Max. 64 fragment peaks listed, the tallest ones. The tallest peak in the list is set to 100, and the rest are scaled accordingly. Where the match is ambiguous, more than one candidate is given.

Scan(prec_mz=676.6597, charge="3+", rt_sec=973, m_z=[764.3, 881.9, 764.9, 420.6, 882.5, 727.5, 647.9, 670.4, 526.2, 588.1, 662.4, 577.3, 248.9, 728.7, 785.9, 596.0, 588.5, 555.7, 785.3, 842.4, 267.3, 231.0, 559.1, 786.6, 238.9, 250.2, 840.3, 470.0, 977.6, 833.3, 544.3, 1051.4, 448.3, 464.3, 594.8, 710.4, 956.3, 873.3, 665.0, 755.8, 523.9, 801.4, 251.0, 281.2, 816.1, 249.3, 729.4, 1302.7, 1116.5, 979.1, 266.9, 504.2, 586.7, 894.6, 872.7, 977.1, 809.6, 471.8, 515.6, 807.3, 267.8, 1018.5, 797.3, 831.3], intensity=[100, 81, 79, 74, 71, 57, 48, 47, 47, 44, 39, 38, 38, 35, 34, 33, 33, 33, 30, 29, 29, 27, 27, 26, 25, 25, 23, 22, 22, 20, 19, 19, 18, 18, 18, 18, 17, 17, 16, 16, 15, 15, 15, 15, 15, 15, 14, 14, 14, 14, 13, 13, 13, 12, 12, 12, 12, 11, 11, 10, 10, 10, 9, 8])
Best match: EHPHGGGNHQHIGHASTVR
Estimated probability: 99%
Calculated monoisotopic mass: 2026.9583 Da | Explained intensity: 35% | Precursor neutral mass: 2026.957 Da | Specificity: one end was not made by the enzyme
Marked peaks:
ion	m/z
y6	670.4
y7 +G	727.5
y8 +I	840.3
y9 +H	977.6
y15^2	764.3
y16^2 +H	833.3
y16^3	555.7
y17^2 +P	881.9
y17^3	588.1
b8	786.6
b10 +HQ	1051.4
b10^2	526.2
b11^2 +H	594.8
y7-NH3	710.4
y17-H2O^2	872.7
b2 or y5^2	267.3

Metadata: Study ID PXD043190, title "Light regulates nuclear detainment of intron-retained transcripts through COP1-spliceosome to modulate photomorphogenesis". The sample was taken from Arabidopsis thaliana. The sample: genotype: DCS6 overexpression (YFP tag); treatment: immunoprecipitation bait DCS6 (YFP tag). Protease: trypsin. Instrument: Orbitrap Fusion, HCD. Fragment tolerance: 0.5 m/z.